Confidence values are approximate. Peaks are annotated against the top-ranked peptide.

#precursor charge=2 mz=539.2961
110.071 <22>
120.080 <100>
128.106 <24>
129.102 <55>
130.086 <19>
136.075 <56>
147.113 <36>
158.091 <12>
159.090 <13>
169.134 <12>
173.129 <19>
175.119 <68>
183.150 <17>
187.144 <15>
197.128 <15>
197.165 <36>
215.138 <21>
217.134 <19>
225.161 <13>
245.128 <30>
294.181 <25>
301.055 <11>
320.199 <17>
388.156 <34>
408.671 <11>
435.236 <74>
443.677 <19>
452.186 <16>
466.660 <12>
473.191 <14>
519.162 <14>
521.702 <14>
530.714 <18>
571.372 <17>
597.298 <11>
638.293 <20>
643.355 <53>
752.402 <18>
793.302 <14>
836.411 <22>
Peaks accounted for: no ion series assigned
First choice: unassigned
Precursor neutral mass: 1076.578 Da

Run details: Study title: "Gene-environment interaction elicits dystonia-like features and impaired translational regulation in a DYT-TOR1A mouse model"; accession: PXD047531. This sample is of Mus musculus origin. Conditions of this sample: material: cerebral cortex; treatment: naive (no nerve injury); fraction: 5. Proteolysis: trypsin. Acquisition: HCD on Orbitrap Fusion.